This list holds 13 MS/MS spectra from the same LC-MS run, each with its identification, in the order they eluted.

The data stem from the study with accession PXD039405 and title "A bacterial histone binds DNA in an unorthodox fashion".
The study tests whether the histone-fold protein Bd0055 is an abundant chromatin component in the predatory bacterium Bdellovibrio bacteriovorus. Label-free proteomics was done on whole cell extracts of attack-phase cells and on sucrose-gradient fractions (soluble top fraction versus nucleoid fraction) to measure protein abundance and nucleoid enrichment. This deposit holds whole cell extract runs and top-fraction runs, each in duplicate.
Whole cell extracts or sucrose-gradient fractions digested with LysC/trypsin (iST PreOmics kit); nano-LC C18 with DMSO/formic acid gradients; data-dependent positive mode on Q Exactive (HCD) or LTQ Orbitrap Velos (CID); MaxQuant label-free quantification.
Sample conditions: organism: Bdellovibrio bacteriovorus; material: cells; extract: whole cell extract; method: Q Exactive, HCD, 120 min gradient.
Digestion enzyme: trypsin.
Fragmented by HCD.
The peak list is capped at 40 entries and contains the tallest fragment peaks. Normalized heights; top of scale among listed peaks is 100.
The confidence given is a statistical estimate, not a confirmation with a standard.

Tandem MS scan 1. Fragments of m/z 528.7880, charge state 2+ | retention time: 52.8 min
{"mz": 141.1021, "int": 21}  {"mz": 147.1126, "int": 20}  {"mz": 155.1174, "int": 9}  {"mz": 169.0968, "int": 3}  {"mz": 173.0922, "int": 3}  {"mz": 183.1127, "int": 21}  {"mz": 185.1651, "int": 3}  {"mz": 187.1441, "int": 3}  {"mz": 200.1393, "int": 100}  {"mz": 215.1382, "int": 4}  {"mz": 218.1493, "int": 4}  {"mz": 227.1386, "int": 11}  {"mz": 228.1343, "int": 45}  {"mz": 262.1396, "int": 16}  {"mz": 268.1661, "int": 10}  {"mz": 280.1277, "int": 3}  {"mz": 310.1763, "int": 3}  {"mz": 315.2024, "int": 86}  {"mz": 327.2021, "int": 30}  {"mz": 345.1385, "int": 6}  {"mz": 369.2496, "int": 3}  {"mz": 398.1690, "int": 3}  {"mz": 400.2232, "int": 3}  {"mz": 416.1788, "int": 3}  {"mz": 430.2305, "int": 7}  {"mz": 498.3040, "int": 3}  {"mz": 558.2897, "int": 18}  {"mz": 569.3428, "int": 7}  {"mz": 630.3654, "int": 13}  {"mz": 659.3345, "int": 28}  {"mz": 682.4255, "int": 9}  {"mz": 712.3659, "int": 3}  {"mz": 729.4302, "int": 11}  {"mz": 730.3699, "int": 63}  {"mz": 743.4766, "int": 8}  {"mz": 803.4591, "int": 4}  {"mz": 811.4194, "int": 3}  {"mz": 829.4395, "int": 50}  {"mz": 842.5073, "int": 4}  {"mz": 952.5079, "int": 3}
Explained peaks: 147.11 y1; 218.15 y2; 315.20 y3; 430.23 y4; 558.29 y6; 659.33 y7; 730.37 y8; 829.44 y9; 228.13 b2; 327.20 b3; 712.37 y8-H2O; 310.18 b3-NH3; 200.14 a2; 141.10 int. PA-CO; 169.10 int. PA; 173.09 int. AT; 345.14 int. TGAD
Rank 1: NLVATGADPAK (confident)
Precursor mass error: +0.3 ppm

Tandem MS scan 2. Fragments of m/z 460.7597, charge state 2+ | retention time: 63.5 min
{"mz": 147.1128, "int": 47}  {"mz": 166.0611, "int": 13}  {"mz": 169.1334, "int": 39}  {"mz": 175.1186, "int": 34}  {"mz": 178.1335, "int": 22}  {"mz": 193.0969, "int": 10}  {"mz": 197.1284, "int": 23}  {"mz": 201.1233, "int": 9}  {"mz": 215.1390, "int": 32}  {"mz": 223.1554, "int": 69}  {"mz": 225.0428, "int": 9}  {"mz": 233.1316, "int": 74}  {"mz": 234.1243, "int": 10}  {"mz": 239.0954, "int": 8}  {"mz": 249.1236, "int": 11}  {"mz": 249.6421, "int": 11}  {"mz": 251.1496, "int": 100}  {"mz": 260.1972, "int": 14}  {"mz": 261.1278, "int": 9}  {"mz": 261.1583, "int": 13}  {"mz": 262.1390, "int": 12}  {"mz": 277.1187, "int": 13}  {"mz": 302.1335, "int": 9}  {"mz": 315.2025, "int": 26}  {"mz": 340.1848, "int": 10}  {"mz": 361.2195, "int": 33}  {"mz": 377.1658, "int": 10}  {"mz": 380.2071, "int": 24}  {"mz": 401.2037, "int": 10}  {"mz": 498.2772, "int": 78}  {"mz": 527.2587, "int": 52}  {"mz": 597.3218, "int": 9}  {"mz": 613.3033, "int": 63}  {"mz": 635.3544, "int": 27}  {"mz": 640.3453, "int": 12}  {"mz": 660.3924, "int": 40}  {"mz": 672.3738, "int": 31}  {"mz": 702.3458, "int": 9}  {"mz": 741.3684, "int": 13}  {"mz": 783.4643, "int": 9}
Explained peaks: 147.11 y1; 260.20 y2; 660.39 y6; 261.13 b2; 197.13 b2-CH4SO; 597.32 b6-CH4SO; 233.13 a2
Rank 1: M[Oxidation]ITAEVIK (fairly confident)
Precursor mass error: -0.0 ppm

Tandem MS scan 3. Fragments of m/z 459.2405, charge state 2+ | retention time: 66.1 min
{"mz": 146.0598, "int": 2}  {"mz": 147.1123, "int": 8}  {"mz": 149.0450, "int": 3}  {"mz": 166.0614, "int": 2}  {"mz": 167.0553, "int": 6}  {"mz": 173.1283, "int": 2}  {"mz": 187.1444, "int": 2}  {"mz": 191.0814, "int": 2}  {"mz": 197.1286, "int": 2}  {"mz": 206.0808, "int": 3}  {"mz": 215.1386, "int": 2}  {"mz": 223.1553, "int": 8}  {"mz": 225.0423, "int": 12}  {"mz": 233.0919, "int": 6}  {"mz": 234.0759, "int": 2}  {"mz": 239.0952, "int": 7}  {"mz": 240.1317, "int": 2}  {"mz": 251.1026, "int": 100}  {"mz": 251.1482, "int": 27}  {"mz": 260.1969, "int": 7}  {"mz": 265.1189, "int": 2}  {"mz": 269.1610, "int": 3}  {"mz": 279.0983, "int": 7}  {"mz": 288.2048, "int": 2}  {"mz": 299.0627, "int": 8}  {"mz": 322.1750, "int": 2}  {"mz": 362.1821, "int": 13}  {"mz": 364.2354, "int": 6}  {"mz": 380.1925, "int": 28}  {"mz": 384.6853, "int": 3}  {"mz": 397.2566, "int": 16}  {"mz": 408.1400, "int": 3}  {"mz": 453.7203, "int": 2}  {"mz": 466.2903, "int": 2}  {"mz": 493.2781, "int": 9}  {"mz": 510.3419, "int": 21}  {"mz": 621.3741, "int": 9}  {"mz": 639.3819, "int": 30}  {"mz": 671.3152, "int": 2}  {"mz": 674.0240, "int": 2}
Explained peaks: 147.11 y1; 260.20 y2; 397.26 y3; 510.34 y4; 639.38 y5; 279.10 b2; 408.14 b3; 621.37 y5-H2O; 251.10 a2; 223.16 int. IH-CO; 251.15 int. IH; 362.18 int. EIH-H2O; 364.24 int. IHL; 380.19 int. EIH; 493.28 int. EIHL
Rank 1: DYEIHLK (confident)
Precursor mass error: +1.1 ppm

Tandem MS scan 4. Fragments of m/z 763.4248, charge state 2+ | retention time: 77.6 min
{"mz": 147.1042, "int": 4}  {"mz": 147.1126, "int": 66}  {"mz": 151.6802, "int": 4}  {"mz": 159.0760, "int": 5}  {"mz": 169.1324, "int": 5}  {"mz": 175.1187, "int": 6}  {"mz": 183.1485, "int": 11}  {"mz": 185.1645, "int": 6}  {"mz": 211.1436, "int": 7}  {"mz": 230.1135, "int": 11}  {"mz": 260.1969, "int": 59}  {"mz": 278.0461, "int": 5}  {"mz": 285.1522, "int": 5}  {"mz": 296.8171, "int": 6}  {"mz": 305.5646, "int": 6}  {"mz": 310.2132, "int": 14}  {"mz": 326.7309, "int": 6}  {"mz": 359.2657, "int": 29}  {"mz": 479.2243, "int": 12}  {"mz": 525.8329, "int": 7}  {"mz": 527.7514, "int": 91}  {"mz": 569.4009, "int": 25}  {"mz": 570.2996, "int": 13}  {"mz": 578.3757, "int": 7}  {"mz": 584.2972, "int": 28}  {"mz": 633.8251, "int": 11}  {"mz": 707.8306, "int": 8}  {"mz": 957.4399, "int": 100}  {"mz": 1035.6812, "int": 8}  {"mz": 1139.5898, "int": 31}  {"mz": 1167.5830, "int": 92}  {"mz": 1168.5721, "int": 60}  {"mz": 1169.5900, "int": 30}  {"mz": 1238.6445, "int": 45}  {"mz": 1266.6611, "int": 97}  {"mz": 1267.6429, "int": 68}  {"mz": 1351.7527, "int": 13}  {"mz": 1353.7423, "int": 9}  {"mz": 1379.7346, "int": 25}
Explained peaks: 147.11 y1; 260.20 y2; 359.27 y3; 569.40 y5; 525.83 y9 2+; 159.08 b2; 230.11 b3; 957.44 b9; 479.22 b9 2+; 527.75 b10 2+; 1167.58 b11; 584.30 b11 2+; 1266.66 b12; 633.83 b12 2+; 1379.73 b13; 1139.59 a11; 183.15 int. PI-CO; 211.14 int. PI; 310.21 int. PIV
Rank 1: TGAMDRPVEPIVIK (confident)
Precursor mass error: +1.1 ppm

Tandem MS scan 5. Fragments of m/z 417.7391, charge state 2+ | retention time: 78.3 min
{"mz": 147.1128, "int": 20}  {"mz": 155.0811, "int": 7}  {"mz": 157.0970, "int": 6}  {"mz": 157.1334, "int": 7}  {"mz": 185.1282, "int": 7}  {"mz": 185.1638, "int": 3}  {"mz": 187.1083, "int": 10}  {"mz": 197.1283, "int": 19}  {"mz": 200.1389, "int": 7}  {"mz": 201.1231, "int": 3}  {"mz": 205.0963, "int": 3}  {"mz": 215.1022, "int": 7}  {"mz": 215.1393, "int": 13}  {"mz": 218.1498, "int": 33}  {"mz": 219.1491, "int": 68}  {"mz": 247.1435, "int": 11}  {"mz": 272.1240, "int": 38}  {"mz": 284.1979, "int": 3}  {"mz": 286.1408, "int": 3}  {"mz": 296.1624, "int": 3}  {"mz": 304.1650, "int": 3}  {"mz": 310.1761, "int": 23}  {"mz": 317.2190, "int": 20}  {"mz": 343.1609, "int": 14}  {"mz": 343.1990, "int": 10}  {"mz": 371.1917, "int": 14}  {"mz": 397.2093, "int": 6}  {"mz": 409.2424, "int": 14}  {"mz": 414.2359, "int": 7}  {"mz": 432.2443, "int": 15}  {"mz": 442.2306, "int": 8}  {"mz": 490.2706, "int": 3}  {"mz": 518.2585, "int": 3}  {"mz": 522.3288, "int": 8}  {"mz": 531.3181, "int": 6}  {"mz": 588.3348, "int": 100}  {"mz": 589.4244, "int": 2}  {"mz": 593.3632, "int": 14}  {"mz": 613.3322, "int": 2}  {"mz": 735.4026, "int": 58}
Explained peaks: 147.11 y1; 218.15 y2; 317.22 y3; 432.24 y4; 531.32 y5; 588.33 y6; 735.40 y7; 247.14 b2; 304.17 b3; 518.26 b5; 200.14 y2-H2O; 201.12 y2-NH3; 414.24 y4-H2O; 219.15 a2; 157.10 int. GV; 187.11 int. VD-CO; 205.10 int. FG; 215.10 int. VD; 272.12 int. GVD; 286.14 int. DVA; 371.19 int. GVDV
Rank 1: VFGVDVAK (confident)
Precursor mass error: -1.3 ppm

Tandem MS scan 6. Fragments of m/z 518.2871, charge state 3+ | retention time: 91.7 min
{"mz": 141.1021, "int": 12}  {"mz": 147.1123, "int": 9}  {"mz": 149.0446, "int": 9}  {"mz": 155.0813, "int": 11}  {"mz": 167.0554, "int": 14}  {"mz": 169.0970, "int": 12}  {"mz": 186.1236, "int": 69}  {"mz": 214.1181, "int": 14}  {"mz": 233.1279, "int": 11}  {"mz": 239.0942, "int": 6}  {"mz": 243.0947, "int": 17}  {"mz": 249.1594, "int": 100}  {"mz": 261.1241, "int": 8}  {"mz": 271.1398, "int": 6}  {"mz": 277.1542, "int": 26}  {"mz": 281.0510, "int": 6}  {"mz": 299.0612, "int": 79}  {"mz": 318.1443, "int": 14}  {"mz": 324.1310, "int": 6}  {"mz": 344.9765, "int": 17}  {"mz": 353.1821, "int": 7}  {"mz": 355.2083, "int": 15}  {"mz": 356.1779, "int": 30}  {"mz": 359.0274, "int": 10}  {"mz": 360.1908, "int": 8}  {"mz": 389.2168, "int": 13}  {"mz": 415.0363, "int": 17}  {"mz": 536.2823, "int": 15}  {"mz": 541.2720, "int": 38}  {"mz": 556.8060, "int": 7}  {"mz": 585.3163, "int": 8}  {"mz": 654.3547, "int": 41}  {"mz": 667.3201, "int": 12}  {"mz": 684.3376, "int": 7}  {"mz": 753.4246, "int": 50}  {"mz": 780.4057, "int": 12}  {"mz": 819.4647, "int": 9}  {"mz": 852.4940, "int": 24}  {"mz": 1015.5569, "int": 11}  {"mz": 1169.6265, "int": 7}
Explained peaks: 147.11 y1; 355.21 y3; 541.27 y5; 654.35 y6; 753.42 y7; 852.49 y8; 1015.56 y9; 556.81 y10 2+; 1169.63 y11; 585.32 y11 2+; 214.12 b2; 271.14 b3; 684.34 b7-NH3; 186.12 a2; 318.14 int. GPY; 324.13 int. GEH; 360.19 int. PYV
Rank 1: NVGLGPYVVIGEHAK (confident)
Precursor mass error: -0.9 ppm

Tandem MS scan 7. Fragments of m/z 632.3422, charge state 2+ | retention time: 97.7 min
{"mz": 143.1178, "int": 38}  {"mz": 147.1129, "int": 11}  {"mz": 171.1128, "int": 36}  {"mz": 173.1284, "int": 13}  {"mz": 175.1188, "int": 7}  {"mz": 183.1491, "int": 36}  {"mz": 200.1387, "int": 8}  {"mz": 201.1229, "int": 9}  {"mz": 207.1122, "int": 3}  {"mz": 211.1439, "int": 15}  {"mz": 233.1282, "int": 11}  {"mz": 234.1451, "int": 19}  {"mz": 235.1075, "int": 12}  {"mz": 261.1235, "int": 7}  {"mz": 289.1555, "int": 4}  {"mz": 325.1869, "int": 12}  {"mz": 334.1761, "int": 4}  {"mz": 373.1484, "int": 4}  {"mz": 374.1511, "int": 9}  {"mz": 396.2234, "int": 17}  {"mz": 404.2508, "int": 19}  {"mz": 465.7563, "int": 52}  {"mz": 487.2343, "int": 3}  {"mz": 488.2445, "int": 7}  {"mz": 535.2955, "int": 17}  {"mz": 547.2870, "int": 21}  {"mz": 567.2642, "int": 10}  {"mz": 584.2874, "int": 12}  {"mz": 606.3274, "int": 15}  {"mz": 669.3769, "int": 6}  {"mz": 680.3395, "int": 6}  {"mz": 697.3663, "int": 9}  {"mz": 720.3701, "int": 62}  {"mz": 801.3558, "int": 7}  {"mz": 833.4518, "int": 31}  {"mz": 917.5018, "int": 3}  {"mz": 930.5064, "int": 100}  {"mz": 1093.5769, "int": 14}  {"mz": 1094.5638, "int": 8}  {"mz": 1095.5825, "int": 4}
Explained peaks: 147.11 y1; 234.15 y2; 404.25 y4; 535.30 y5; 606.33 y6; 720.37 y7; 833.45 y8; 930.51 y9; 465.76 y9 2+; 1093.58 y10; 547.29 y10 2+; 171.11 b2; 334.18 b3; 143.12 a2; 173.13 int. IS-CO; 183.15 int. PI-CO; 201.12 int. IS; 211.14 int. PI; 233.13 int. YP-CO; 261.12 int. YP; 325.19 int. PIN; 374.15 int. NAMG; 396.22 int. PINA; 584.29 int. PINAMG
Rank 1: AVYPINAMGISK (confident)
Precursor mass error: +0.4 ppm

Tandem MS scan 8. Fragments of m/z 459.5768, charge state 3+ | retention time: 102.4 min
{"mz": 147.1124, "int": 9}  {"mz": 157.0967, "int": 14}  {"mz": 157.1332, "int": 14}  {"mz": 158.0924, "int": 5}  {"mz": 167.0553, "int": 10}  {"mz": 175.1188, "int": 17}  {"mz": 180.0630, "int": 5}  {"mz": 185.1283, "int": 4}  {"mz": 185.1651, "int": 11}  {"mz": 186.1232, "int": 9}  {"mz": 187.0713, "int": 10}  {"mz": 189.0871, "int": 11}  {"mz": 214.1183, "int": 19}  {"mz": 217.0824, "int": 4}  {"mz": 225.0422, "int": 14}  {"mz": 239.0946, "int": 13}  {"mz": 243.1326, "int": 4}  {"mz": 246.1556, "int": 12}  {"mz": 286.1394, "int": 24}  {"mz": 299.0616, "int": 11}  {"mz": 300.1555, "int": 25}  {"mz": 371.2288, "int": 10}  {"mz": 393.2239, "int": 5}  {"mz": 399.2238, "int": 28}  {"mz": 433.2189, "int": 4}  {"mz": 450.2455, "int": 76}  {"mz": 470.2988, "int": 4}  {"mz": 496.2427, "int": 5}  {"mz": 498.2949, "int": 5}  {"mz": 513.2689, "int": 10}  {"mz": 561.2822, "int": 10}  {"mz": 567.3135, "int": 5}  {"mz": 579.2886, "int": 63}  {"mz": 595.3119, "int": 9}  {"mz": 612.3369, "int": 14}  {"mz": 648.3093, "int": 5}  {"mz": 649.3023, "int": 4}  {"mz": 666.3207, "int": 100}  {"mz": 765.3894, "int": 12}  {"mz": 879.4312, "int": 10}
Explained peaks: 175.12 y1; 246.16 y2; 393.22 y3; 450.25 y4; 579.29 y5; 666.32 y6; 765.39 y7; 879.43 y8; 157.10 b2; 286.14 b3; 399.22 b4; 498.29 b5; 612.34 b6; 158.09 y1-NH3; 433.22 y4-NH3; 561.28 y5-H2O; 648.31 y6-H2O; 595.31 b6-NH3; 371.23 a4; 470.30 a5; 186.12 int. VN-CO; 187.07 int. GE; 189.09 int. SE-CO; 214.12 int. VN; 217.08 int. SE; 243.13 int. EL; 300.16 int. GEL
Rank 1: VGELVNVSEGFAR (confident)
Precursor mass error: -0.7 ppm

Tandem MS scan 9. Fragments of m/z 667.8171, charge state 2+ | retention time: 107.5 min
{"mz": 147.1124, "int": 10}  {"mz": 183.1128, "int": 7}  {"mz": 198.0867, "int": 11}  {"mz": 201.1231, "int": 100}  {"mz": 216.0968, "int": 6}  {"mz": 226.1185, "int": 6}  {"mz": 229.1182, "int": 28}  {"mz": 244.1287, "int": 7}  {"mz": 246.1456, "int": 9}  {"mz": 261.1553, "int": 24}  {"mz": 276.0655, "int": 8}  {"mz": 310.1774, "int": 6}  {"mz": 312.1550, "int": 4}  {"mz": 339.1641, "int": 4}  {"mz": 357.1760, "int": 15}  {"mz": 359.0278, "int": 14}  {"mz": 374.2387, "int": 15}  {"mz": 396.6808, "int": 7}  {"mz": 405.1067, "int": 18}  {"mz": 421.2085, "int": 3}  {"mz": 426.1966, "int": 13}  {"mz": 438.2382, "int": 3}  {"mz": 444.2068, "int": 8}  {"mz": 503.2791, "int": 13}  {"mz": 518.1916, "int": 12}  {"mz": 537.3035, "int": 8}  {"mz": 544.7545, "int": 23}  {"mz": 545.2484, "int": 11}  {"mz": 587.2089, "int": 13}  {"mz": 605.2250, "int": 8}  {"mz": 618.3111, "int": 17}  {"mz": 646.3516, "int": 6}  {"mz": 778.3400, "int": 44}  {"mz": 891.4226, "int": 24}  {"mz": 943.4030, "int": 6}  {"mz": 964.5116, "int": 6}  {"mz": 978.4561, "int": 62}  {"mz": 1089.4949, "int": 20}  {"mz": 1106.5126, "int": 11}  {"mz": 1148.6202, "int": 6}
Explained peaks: 147.11 y1; 261.16 y2; 374.24 y3; 503.28 y4; 618.31 y5; 778.34 y6; 891.42 y7; 978.46 y8; 1106.51 y9; 229.12 b2; 357.18 b3; 444.21 b4; 244.13 y2-NH3; 1089.49 y9-NH3; 544.75 y9-H2O 2+; 545.25 y9-NH3 2+; 339.16 b3-H2O; 426.20 b4-H2O; 201.12 a2; 198.09 int. QS-H2O; 216.10 int. QS; 276.07 int. C[Carbamidomethyl]D; 405.11 int. C[Carbamidomethyl]DE; 518.19 int. LC[Carbamidomethyl]DE
Rank 1: DLQSLC[Carbamidomethyl]DELNK (confident)
Precursor mass error: +0.9 ppm

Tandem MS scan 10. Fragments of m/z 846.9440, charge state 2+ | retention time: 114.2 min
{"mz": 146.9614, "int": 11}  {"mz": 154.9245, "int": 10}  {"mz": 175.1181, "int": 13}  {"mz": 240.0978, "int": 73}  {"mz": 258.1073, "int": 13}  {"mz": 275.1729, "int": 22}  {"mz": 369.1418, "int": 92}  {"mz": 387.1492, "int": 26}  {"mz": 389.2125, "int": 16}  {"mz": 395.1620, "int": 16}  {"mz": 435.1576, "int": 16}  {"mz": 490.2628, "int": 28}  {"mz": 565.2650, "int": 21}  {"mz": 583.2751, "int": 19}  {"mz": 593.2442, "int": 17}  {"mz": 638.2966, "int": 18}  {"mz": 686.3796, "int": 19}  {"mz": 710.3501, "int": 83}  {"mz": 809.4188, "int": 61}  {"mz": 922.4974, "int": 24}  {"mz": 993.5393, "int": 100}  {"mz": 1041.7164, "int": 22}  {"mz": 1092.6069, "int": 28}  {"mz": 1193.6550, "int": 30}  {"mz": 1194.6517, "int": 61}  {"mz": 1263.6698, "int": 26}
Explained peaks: 275.17 y3; 389.21 y4; 490.26 y5; 710.35 y7; 809.42 y8; 922.50 y9; 993.54 y10; 1092.61 y11; 1193.66 y12; 258.11 b2; 387.15 b3; 240.10 b2-H2O; 369.14 b3-H2O; 583.28 b5-H2O
Rank 1: EQELTVALVGYTNAGK (confident)
Precursor mass error: +0.3 ppm

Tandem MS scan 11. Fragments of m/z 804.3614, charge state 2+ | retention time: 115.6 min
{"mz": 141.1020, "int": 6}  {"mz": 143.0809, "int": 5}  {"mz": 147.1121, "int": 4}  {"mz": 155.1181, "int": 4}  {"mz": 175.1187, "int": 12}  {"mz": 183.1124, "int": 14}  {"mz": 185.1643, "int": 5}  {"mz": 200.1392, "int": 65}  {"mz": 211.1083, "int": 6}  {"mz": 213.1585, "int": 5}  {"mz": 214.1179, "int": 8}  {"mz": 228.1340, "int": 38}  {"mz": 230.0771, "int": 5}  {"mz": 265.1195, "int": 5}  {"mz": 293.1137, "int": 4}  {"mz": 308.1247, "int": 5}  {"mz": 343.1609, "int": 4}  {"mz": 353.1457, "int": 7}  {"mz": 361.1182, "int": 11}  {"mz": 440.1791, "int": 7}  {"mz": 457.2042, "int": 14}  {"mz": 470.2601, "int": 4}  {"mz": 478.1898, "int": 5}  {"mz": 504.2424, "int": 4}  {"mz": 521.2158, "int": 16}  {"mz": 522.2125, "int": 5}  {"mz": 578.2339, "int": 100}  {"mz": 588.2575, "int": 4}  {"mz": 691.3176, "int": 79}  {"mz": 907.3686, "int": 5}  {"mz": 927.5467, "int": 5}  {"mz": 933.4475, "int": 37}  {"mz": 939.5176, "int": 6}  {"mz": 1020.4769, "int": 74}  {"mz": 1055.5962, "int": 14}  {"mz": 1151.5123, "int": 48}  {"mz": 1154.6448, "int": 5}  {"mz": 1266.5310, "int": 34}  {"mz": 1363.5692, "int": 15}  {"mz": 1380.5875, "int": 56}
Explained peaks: 175.12 y1; 521.22 y4; 578.23 y5; 691.32 y6; 933.45 y8; 1020.48 y9; 1151.51 y10; 1380.59 y12; 228.13 b2; 457.20 b4; 1363.57 y12-NH3; 211.11 b2-NH3; 440.18 b4-NH3; 200.14 a2; 230.08 int. ND; 343.16 int. LND; 361.12 int. NDM
Rank 1: NLNDMSEILGGC[Carbamidomethyl]ER (confident)
Precursor mass error: +0.2 ppm

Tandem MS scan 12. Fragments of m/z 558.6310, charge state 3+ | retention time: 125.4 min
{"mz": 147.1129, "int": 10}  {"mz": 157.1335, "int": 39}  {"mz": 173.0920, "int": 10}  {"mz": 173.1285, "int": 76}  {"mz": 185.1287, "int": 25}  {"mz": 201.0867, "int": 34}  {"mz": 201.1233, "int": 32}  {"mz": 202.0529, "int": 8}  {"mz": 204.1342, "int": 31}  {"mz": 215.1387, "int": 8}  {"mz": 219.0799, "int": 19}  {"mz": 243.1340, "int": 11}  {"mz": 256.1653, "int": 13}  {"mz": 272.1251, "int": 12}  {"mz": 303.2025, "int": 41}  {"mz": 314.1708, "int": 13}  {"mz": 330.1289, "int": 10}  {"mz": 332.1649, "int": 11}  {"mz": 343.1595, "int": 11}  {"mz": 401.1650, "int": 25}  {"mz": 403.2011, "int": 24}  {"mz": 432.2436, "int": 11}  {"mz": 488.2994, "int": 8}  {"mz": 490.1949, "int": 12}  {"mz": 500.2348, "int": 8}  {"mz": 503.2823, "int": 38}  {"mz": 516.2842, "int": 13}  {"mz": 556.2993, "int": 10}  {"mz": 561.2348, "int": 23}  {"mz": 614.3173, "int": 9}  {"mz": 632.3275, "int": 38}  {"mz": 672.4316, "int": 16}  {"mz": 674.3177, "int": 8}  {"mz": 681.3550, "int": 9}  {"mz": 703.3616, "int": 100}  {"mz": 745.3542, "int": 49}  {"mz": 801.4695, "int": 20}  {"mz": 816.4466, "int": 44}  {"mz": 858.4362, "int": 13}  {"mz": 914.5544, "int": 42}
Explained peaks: 147.11 y1; 204.13 y2; 303.20 y3; 432.24 y4; 503.28 y5; 632.33 y6; 703.36 y7; 816.45 y8; 185.13 b2; 256.17 b3; 403.20 b4; 516.28 b5; 745.35 b7; 858.44 b8; 614.32 y6-H2O; 681.36 b7-CH4SO; 157.13 a2; 173.09 int. AE-CO; 201.09 int. AE; 219.08 int. AM[Oxidation]; 272.13 int. AEA; 314.17 int. IAE; 330.13 int. EAE; 332.16 int. IAM[Oxidation]; 343.16 int. IND; 401.17 int. AEAE; 490.19 int. M[Oxidation]IND
Rank 1: AIAM[Oxidation]INDIIAEAEVGK (confident)
Precursor mass error: +0.4 ppm

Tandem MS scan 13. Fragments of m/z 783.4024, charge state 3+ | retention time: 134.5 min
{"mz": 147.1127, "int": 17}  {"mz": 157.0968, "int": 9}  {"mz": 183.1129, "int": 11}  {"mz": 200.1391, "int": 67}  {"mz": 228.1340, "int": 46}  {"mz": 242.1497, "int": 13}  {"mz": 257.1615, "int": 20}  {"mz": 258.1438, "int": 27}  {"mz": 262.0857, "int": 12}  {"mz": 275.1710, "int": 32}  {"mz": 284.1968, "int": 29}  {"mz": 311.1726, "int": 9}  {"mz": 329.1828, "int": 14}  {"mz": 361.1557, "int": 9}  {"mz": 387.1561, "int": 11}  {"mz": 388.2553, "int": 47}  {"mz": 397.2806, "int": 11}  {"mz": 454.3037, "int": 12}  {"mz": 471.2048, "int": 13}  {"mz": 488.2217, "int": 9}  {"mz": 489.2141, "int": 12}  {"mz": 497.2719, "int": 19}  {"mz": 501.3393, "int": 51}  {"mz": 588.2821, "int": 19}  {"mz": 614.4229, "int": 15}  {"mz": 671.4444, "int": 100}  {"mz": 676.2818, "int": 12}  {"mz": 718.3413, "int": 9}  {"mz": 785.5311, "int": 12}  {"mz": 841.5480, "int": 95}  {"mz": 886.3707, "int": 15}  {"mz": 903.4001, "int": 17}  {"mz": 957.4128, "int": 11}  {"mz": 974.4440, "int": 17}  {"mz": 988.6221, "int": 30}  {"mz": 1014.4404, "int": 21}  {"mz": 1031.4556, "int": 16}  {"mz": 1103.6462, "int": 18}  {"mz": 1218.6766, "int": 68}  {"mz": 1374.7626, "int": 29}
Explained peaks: 147.11 y1; 275.17 y2; 388.26 y3; 501.34 y4; 614.42 y5; 671.44 y6; 841.55 y8; 988.62 y9; 1103.65 y10; 1218.68 y11; 1374.76 y13; 228.13 b2; 329.18 b3; 489.21 b4; 588.28 b5; 903.40 b8; 974.44 b9; 1031.46 b10; 257.16 y2-H2O; 258.14 y2-NH3; 311.17 b3-H2O; 471.20 b4-H2O; 886.37 b8-NH3; 957.41 b9-NH3; 1014.44 b10-NH3; 200.14 a2; 157.10 int. GV; 242.15 int. LQ; 262.09 int. TC[Carbamidomethyl]; 284.20 int. LGL; 361.16 int. TC[Carbamidomethyl]V; 397.28 int. LGLL
Rank 1: NLTC[Carbamidomethyl]VSNNAGVDDFGLGLLLQK (confident)
Precursor mass error: +0.5 ppm